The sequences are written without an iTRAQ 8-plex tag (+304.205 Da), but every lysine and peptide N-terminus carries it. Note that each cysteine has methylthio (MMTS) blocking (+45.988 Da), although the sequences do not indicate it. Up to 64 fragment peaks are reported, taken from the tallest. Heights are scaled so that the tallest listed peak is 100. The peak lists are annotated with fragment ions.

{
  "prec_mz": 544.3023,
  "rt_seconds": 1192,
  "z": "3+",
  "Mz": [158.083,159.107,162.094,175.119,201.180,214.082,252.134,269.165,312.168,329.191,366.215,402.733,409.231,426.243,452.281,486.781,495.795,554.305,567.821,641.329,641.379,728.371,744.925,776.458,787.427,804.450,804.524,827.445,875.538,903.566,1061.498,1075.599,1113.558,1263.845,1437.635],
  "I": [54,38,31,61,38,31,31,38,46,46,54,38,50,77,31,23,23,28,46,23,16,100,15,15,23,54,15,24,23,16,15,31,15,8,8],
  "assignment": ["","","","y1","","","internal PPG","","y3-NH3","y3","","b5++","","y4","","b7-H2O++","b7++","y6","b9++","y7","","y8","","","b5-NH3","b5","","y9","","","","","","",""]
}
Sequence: RSQAGVSSGAPPGR
How sure: very strong
PTMs: only the fixed ones; Molecular formula: C60[13C]7H115N24[15N]O22; Theoretical neutral mass: 1629.8854 Da; Precursor mass error: -0.2 ppm; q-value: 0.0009; Protein's organism: Homo sapiens; Observed mass: 1629.885 Da

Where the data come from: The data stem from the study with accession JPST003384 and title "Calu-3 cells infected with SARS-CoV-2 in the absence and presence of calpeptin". Source organism: Homo sapiens. The sample: strain: Calu-3; material: cells. Cleaved with trypsin. Spectrometer: TripleTOF 5600.